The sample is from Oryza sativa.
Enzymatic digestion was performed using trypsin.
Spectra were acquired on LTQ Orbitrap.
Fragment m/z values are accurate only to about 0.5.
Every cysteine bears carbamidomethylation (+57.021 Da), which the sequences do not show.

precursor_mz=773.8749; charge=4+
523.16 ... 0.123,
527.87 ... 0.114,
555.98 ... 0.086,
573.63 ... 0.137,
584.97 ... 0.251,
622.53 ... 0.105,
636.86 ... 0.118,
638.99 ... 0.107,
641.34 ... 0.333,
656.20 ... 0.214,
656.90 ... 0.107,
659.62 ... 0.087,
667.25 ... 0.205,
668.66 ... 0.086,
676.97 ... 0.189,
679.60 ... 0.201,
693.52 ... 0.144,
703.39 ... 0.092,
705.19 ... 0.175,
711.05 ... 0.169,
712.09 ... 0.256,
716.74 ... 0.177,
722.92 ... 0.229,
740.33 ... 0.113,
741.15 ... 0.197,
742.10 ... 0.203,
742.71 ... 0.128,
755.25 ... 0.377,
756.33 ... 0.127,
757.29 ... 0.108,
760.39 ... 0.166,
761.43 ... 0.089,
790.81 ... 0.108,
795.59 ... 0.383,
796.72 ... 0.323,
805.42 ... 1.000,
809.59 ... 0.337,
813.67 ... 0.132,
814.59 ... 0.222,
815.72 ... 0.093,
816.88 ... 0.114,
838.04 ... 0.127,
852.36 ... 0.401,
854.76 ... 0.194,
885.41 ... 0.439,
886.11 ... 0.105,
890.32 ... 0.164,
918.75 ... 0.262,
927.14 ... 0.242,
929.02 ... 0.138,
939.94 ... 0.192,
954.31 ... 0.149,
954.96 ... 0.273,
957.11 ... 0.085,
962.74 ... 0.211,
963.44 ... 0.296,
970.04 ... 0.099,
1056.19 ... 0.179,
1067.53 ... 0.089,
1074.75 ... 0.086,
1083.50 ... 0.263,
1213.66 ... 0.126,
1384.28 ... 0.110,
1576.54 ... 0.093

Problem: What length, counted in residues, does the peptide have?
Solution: Peptide length = 27 residues.

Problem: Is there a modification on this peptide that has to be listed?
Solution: No reportable modification.

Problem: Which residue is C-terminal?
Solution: Arginine, written R.

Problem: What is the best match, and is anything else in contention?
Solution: GFAYVEFLEQEAVQEALNLNESELHGR
Confidence: confident
Competing matches: nothing close

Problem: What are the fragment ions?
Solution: 527.87 = y9²⁺, 584.97 = y10²⁺, 641.34 = y11²⁺, 676.97 = y12²⁺, 805.42 = y14²⁺, 854.76 = y15²⁺, 890.32 = y16²⁺, 954.96 = y17²⁺, 1083.50 = y19²⁺, 722.92 = y19³⁺, 1213.66 = y21²⁺, 809.59 = y21³⁺, 852.36 = y22³⁺, 885.41 = y23³⁺, 939.94 = y24³⁺, 667.25 = b6, 742.71 = b13²⁺, 1067.53 = b19-H2O²⁺, 963.44 = b17²⁺ or y25³⁺

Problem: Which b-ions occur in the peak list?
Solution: b6 and b13.

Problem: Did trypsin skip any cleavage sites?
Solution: No.